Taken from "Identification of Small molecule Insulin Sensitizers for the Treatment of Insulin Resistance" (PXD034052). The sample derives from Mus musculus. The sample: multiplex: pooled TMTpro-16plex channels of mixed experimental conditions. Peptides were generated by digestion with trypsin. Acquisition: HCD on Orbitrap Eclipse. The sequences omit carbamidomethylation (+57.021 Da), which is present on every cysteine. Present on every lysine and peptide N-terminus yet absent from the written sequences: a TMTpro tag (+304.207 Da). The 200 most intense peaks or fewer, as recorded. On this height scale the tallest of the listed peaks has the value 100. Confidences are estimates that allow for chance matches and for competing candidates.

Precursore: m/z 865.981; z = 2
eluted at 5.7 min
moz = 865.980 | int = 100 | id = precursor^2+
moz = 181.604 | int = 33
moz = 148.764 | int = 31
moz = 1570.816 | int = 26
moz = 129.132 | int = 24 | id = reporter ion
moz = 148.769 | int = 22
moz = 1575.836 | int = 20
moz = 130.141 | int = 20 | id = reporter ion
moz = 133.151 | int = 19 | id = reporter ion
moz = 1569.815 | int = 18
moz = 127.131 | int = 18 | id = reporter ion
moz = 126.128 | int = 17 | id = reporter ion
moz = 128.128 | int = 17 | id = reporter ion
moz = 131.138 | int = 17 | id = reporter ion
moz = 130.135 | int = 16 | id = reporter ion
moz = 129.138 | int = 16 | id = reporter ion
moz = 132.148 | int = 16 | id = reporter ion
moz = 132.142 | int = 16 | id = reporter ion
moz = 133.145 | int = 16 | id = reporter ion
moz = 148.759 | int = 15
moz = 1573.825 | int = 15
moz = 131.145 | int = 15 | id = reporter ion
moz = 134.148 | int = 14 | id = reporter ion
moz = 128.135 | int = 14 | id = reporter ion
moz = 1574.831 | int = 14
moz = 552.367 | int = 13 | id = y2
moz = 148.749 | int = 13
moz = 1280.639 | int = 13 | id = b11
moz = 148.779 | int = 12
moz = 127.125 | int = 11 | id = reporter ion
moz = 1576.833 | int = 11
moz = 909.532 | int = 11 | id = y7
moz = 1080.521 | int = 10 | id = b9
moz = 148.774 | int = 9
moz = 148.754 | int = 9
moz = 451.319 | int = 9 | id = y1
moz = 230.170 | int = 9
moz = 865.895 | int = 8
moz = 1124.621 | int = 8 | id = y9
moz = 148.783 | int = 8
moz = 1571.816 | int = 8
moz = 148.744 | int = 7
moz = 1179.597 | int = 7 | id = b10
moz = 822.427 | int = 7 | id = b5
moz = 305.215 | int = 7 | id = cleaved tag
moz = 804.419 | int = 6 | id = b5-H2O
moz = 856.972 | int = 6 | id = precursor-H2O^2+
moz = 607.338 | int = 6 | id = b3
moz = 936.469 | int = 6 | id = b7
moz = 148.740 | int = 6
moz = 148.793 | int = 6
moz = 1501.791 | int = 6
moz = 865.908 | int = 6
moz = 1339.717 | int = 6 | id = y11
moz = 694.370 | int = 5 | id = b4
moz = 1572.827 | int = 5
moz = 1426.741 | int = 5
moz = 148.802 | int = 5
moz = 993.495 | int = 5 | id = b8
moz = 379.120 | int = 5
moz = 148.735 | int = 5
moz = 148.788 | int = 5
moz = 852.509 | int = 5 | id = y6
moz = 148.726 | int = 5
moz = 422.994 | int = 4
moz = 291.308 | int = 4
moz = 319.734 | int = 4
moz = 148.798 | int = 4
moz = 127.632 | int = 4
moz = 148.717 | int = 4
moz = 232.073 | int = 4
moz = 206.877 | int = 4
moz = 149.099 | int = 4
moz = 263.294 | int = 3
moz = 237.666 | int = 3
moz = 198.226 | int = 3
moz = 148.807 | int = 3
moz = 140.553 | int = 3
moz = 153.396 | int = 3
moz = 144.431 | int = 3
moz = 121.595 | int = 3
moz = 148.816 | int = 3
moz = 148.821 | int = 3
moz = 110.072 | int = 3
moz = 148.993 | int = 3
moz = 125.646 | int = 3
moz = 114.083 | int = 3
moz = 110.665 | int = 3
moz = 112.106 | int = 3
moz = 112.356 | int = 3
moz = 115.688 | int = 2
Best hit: SSQSQGGGSVTK
Match probability: 99%
Could also be: none in contention
PTMs: only the fixed ones
Elemental formula: C59[13C]14H125N17[15N]4O26
Monoisotopic mass: 1729.9456 Da
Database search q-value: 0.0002
Measured neutral mass: 1729.947 Da